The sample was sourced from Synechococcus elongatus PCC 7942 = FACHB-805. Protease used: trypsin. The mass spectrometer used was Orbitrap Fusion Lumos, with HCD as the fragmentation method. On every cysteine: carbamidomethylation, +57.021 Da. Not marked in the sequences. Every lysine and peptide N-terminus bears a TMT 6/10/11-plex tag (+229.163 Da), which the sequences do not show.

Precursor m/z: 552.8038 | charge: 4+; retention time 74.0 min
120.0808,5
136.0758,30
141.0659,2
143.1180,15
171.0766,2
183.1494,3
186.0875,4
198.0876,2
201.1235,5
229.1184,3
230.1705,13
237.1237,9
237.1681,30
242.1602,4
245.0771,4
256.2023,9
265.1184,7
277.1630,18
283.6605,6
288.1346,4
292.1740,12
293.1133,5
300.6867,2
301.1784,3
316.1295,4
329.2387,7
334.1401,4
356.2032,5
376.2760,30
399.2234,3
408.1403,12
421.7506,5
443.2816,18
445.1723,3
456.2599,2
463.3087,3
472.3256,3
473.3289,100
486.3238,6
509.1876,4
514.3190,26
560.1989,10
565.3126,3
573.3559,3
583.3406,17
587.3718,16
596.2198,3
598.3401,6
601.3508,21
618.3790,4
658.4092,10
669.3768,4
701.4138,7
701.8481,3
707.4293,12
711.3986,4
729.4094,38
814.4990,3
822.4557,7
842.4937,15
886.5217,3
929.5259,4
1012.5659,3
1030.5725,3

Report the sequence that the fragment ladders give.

The precursor ion (m/z 552.8038, charge 4+) has a neutral mass of 2207.186 Da.

y ions: C-terminus first, starting mass water plus a proton (19.018):
y1 376.2760: +357.2582 = K(+229.16)
y2 473.3289: +97.0529 = P
y3 587.3718: +114.0429 = N
y4 658.4092: +71.0374 = A
y6 886.5217: +228.1125 = a gap that could be D + L/I, or E + V, or M + P
Going from the last y ion to the whole peptide (MH+): 1321.67 = a gap that this step does not resolve

b fragments, read from the N-terminus, starting with one proton (1.007):
b1 329.2387: +328.2314 = V with the terminal +229.16
b2 443.2816: +114.0429 = N
b3 514.3190: +71.0374 = A
b4 601.3508: +87.0318 = S
b5 729.4094: +128.0586 = Q
b6 842.4937: +113.0843 = L/I
b7 929.5259: +87.0322 = S
b8 1030.5725: +101.0466 = T

Between the cleavages of b 1030.5725 and y 886.5217, by the precursor mass: 292.11 = a gap that could be E + Y

These singly charged ions give only part of the sequence: VNASQLST[gap 292.11][gap 228.1125]ANPK. Read L as L or I.

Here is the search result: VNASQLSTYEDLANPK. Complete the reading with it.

292.11 = YE (calculated 292.106)
228.1125 = DL (calculated 228.111)
The whole peptide comes to 2207.184 Da, against 2207.186 measured.

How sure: 0.99
Fragment annotation:
136.0758	Imm-Y
186.0875	internal NA
201.1235	internal LS
229.1184	internal DL
230.1705	cleaved tag
237.1237	internal TY-CO
237.1681	y2^2
245.0771	internal ED
265.1184	internal TY
293.1133	internal YE
329.2387	b1
376.2760	y1
408.1403	internal YED
443.2816	b2
473.3289	y2
486.3238	a3
509.1876	internal TYED
514.3190	b3
573.3559	a4
583.3406	b4-H2O
587.3718	y3
601.3508	b4
658.4092	y4
701.4138	a5
711.3986	b5-H2O
729.4094	b5
814.4990	a6
842.4937	b6
886.5217	y6
929.5259	b7
1012.5659	b8-H2O
1030.5725	b8